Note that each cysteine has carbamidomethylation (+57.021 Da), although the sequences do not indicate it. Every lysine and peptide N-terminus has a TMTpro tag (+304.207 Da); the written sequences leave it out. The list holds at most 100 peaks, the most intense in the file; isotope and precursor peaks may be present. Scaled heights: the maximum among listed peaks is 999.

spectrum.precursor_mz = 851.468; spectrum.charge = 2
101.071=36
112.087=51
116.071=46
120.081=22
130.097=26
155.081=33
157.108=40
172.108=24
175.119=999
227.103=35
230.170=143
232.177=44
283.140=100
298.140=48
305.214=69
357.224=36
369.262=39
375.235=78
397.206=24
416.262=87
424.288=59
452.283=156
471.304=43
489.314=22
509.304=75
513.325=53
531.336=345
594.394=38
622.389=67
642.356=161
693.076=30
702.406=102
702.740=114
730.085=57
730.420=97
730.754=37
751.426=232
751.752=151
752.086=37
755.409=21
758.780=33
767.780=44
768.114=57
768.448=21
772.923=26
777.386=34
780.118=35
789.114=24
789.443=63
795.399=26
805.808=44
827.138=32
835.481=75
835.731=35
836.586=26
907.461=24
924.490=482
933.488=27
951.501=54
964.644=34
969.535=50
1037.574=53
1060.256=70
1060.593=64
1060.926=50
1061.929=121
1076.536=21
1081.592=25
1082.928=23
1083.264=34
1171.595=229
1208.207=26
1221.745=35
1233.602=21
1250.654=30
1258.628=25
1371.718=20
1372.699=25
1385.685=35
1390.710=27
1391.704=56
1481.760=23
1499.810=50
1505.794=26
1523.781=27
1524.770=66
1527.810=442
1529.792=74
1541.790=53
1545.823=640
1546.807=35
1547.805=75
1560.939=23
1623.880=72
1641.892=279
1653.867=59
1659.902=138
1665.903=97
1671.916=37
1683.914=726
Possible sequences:
- FGLEAFSDSLRR, 0.99
Modifications: only the fixed ones
Chemical formula: C70[13C]7H121N19[15N]2O22
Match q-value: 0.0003
From protein: Retinol dehydrogenase 5 (RDH5, Q92781)
Position in protein: 180-191
Protein's organism: Homo sapiens
Labelled peaks:
112.087: imm. R-NH3
120.081: imm. F
157.108: y1-H2O
175.119: y1
305.214: intact tag
357.224: internal SLR
424.288: a1
452.283: b1
509.304: b2
513.325: y4-H2O
531.336: y4
594.394: a3
622.389: b3
751.426: b4
755.409: b11-H2O 2+
933.488: y8-H2O
951.501: y8
969.535: b6
1171.595: b8
1250.654: y11
1258.628: b9
1371.718: b10
1499.810: a11
1527.810: b11

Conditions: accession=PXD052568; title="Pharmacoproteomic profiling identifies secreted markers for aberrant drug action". Organism(s): Homo sapiens. Recorded for this sample: strain: HepaRG. Digestion protease: trypsin.